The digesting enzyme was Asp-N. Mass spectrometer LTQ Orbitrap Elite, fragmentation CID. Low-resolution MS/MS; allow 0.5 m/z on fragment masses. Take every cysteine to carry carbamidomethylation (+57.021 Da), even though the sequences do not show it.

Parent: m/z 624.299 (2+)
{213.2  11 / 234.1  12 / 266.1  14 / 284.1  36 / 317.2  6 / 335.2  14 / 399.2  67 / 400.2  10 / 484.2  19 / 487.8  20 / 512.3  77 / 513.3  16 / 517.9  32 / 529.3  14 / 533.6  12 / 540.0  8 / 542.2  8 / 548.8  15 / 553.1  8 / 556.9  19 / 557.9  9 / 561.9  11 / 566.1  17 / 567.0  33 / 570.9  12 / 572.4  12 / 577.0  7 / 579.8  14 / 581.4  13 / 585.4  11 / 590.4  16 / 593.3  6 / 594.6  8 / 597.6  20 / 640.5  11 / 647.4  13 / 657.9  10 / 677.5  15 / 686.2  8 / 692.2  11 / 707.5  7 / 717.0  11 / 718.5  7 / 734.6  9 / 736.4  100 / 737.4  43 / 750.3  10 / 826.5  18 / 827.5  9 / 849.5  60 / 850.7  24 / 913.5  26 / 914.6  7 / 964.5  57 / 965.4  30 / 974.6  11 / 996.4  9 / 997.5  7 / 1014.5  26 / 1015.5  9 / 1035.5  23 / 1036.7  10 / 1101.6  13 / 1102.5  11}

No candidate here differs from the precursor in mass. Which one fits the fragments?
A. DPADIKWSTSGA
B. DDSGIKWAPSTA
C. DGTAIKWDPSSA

Best fit: A
Matched b and y fragment ions: 18 for A, 4 for B and 4 for C.

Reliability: 0.99
Peak labels:
234.1: y3 +SGA
335.2: y4 +T
736.4: y7 +KWS
849.5: y8 +I
964.5: y9 +D
1035.5: y10 +A
567.0: y11 2+ +P
213.2: b2 +DP
284.1: b3 +A
399.2: b4 +D
512.3: b5 +I
640.5: b6 +K
826.5: b7 +W
913.5: b8 +S
1014.5: b9 +T
1101.6: b10 +S
317.2: y4-H2O
718.5: y7-H2O
266.1: b3-H2O
996.4: b9-H2O
484.2: a5
400.2: b4 isotope
513.3: b5 isotope
737.4: y7 isotope
827.5: b7 isotope
914.6: b8 isotope
965.4: y9 isotope
1015.5: b9 isotope
1036.7: y10 isotope
1102.5: b10 isotope